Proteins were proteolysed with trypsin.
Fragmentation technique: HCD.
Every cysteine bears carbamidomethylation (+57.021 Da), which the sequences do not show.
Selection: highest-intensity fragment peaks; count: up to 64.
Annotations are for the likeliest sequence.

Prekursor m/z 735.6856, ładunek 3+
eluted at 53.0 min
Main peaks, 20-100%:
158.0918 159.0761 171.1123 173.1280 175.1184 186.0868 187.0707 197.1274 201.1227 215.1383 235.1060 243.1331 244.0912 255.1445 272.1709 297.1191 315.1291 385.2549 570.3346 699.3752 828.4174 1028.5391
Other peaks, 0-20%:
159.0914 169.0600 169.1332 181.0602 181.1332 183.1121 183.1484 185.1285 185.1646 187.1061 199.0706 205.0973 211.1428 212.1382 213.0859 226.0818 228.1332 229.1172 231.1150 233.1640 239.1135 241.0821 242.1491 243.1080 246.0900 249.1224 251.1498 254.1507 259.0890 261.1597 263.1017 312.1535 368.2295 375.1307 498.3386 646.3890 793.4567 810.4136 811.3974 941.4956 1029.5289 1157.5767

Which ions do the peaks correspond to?
175.1184 (y1 +R) | 272.1709 (y2 +P) | 385.2549 (y3 +L) | 570.3346 (y5 +GQ) | 699.3752 (y6 +E) | 828.4174 (y7 +E) | 941.4956 (y8 +L) | 1028.5391 (y9 +S) | 1157.5767 (y10 +E) | 171.1123 (b2 +GL) | 158.0918 (y1-NH3) | 255.1445 (y2-NH3) | 368.2295 (y3-NH3) | 810.4136 (y7-H2O) | 811.3974 (y7-NH3) | 159.0761 (internal AD-CO) | 173.1280 (internal SL-CO) | 183.1121 (internal SL-H2O) | 183.1484 (internal LP-CO) | 186.0868 (internal GQ) | 187.0707 (internal AD) | 201.1227 (internal SL) | 211.1428 (internal LP) | 215.1383 (internal LE-CO) | 226.0818 (internal EN-H2O) | 233.1640 (internal FL-CO) | 235.1060 (internal DF-CO) | 242.1491 (internal QL) | 243.1331 (internal LE) | 244.0912 (internal EN) | 246.0900 (internal NM) | 261.1597 (internal FL) | 263.1017 (internal DF) | 297.1191 (internal EGQ-H2O) | 315.1291 (internal EGQ) | 375.1307 (internal ENM)

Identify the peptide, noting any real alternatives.
GLENMGADFLESLEEGQLPR [99%]

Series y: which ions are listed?
y1, y2, y3, y5, y6, y7, y8, y9 and y10.